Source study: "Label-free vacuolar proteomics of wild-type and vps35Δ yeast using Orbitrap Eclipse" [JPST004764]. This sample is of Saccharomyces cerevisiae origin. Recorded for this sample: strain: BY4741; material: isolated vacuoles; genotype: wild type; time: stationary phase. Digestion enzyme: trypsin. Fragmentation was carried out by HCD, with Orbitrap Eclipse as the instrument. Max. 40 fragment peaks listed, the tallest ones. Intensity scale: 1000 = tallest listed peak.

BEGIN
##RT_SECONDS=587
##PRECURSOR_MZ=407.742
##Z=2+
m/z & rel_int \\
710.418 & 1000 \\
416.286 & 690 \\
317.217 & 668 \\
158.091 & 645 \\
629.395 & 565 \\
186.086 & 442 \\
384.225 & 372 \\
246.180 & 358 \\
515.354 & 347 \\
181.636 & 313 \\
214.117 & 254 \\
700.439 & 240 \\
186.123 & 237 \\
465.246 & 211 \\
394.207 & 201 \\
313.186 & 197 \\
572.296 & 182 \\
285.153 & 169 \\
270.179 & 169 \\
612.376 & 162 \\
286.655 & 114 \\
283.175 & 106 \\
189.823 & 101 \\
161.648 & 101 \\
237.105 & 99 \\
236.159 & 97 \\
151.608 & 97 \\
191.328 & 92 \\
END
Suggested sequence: NANVVAVK (almost certain)
Formula: C35H63N11O11
Calculated monoisotopic mass: 813.4709 Da
Explained intensity: 67%
Cleavages seen: 6 of 7
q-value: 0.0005
Source protein: Cerevisin (PRB1, P09232)
Residues whose order the peaks leave open: V7-K8
Assignments:
mz,ion
246.18,y2
317.22,y3
416.29,y4
515.35,y5
629.40,y6
700.44,y7
186.09,b2
612.38,y6-NH3
158.09,a2
186.12,internal NV-CO
214.12,internal NV
270.18,internal VVA
285.15,internal ANV
313.19,internal NVV
384.23,internal ANVV